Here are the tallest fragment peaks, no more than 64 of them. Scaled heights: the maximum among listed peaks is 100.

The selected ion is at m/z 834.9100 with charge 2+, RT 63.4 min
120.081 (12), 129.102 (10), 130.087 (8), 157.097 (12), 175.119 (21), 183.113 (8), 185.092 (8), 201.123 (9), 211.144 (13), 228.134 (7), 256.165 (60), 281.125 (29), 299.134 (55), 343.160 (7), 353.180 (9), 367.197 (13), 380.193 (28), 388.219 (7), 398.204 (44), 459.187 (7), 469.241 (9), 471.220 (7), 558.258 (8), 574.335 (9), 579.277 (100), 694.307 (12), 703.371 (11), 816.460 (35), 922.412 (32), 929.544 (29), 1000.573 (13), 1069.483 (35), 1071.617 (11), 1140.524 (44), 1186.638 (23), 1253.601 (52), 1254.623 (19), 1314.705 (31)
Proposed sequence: GGTTVIAFVEDPDGYK
Estimated probability: 90%
Mods: none
Elemental formula: C75H113N17O26
Theoretical neutral mass: 1667.8043 Da
Error: +0.7 ppm
Cleavages seen: 7 of 15
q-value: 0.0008
Protein match: Lactoylglutathione lyase (gloA, P0AC82)
Species: Escherichia coli
Neutral mass: 1667.805 Da
Order taken from the database: G1-V5, V9-E10, P12-D13, G14-K16
Peaks accounted for: 579.277 [y5] | 299.134 [b4-H2O] | 1253.601 [y11] | 1140.524 [y10] | 398.204 [b5-H2O] | 1069.483 [y9] | 922.412 [y8] | 367.197 [y3] | 694.307 [y6] | 120.081 [immonium F] | 129.102 [y1-H2O] | 201.123 [int TV] | 183.113 [int TV-H2O] | 130.087 [y1-NH3]
Another precursor seems to contribute: GVVVQDAALLESGAAIR, charge 2, m/z 834.97; its peaks: 157.097 [b2] | 175.119 [y1] | 256.165 [b3] | 703.371 [y7] | 816.460 [y8] | 929.544 [y9] | 1000.573 [y10] | 1071.617 [y11] | 1186.638 [y12] | 1314.705 [y13]

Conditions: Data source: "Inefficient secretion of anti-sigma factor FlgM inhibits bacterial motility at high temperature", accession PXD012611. Species: Escherichia coli. Recorded for this sample: run type: fraction series; material: cells; pool: peptides of all growth temperatures (37°C and 42°C); extract: high pH reversed-phase peptide fraction. enzyme=trypsin. The spectra were recorded on Q Exactive.